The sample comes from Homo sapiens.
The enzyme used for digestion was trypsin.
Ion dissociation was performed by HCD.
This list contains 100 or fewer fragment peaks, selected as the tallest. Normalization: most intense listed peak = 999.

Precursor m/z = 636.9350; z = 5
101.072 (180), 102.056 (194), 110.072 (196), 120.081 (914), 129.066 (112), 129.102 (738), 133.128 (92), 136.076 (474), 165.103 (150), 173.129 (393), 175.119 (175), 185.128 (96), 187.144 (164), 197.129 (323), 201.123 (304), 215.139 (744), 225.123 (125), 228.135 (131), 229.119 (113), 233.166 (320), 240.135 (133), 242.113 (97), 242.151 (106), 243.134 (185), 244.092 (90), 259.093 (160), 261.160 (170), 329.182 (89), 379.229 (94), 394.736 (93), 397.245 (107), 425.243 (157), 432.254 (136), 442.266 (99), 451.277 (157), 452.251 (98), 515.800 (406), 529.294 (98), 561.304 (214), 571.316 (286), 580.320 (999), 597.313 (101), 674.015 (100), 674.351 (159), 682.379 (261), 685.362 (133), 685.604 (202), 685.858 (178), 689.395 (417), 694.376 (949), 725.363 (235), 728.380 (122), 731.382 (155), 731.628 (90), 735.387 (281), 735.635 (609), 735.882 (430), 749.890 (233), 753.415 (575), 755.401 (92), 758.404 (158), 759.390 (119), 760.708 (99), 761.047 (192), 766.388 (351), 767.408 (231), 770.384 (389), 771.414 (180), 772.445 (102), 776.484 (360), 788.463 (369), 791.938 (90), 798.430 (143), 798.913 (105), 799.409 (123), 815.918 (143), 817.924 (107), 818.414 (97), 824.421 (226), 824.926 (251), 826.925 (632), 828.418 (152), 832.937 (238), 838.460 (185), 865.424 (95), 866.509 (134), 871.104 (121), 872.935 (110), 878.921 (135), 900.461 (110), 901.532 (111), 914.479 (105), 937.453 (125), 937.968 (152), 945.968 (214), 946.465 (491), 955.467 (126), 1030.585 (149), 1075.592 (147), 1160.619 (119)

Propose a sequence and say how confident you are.
ELSIKEALNYKFNDQDIEEIVKEKER (confidence 0.99)

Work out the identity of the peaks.
Imm-Q: 101.072
a1: 102.056
Imm-F: 120.081
Imm-Y: 136.076
LS-CO internal: 173.129
y1: 175.119
AL internal: 185.128
LS internal: 201.123
a2: 215.139
b2-H2O: 225.123
LN internal: 228.135
DI internal: 229.119
b2: 243.134
DQ internal: 244.092
EE internal: 259.093
KEA internal: 329.182
y6^2: 394.736
b4-H2O: 425.243
y3: 432.254
y7-H2O^2: 442.266
y7^2: 451.277
y8^2: 515.800
y4: 561.304
y9-H2O^2: 571.316
y9^2: 580.320
y16^3: 674.015
y16^3+i: 674.351
b6-H2O: 682.379
y11-H2O^2: 685.362
y11-NH3^2: 685.858
y5: 689.395
y11^2: 694.376
y17^3: 728.380
y12-NH3^2: 749.890
b7-H2O: 753.415
y12^2: 758.404
b19^3: 760.708
b19^3+i: 761.047
y18^3: 766.388
b13-NH3^2: 767.408
b7: 771.414
y6: 788.463
y13^2: 815.918
b14-H2O^2: 824.421
b14-NH3^2: 824.926
b8-H2O: 866.509
y14^2: 872.935
y7: 901.532
y15-H2O^2: 937.453
y15-NH3^2: 937.968
b16-H2O^2: 945.968
y15^2: 946.465
y8: 1030.585

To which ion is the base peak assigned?
That's y9^2 at m/z 580.320, in other words the last 9 residues (EEIVKEKER), charge 2+.

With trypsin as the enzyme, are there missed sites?
4 found, after K5, K11, K22 and K24.

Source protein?
RNA polymerase-associated protein RTF1 homolog (RTF1, Q92541), residues 476 to 501.

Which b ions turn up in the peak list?
b2, b7 and b19.